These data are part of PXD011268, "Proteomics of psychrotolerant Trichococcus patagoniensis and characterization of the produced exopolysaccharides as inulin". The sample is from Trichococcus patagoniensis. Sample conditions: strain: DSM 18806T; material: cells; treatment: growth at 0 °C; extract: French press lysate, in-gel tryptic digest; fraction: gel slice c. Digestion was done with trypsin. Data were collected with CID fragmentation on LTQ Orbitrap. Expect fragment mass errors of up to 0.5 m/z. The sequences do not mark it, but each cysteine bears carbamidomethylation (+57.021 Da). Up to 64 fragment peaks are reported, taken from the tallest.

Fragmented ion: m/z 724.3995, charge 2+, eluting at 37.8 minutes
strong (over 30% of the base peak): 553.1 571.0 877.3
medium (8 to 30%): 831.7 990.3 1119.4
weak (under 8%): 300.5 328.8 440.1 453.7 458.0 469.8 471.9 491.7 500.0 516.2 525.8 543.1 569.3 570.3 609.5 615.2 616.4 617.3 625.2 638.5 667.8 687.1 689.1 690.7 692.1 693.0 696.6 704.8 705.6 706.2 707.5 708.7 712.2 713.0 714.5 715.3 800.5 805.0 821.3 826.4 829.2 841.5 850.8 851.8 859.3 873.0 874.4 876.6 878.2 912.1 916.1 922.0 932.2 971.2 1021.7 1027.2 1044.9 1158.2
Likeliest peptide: ATGVEIPYTIIDR (firm, 99%)
Formula: C65H106N16O21; Precursor mass error: +8.7 ppm; Protein match: UDP-glucose 4-epimerase (C8U37_102143, A0A2T5IQG9); Species: Trichococcus patagoniensis; Precursor neutral mass: 1446.784 Da; Order not fixed by the main ion series: A1-V4, P7-T9, I10-R13
Marked peaks: y4+ 516.2; y7+ 877.3; y8+ 990.3; y9+ 1119.4; b5+ 458.0; b6+ 571.0; b9+ 932.2; y7-H2O+ 859.3; b5-H2O+ 440.1; b6-H2O+ 553.1; b10-H2O+ 1027.2; a6+ 543.1; y7+ iso1 878.2